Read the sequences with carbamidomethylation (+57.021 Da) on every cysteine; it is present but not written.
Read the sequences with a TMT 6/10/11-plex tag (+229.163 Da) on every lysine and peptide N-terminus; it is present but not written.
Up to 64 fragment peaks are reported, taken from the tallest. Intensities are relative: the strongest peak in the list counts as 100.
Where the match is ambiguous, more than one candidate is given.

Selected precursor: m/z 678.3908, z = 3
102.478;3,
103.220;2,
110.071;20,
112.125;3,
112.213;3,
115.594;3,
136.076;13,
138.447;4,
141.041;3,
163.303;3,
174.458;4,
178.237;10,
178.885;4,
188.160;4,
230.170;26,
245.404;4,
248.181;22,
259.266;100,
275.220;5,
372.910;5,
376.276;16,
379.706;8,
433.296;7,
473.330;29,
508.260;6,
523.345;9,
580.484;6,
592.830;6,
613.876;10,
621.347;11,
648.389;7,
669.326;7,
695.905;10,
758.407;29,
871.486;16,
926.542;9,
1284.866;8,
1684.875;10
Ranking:
1) YDIHIHVPEGAVPK (99%)
PTMs: only the fixed ones
Formula: C89[13C]8H151N21[15N]2O24
Theoretical neutral mass: 2032.1511 Da
Share of listed intensity explained: 41%
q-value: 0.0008
Protein: Lon protease 1 (lon1, P37945)
Organism: Bacillus subtilis
Stretches of unproven order: Y1-D2, H6-V7, P8-V12
Fragment annotation: b(4) = 758.407; y(2) = 473.330; tag ion = 230.170; immonium H = 110.071; b(5) = 871.486; y(1) = 376.276; immonium Y = 136.076; b(3) = 621.347; y(7) = 926.542; b(4)²⁺ = 379.706; b(2) = 508.260

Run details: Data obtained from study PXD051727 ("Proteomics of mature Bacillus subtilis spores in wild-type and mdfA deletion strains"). The sample is from Bacillus subtilis PY79. Recorded for this sample: strain: PY79; material: mature spores; extract: high pH reversed-phase peptide fraction; fraction: 4. Proteins were subjected to digestion with trypsin. Run on Orbitrap Fusion.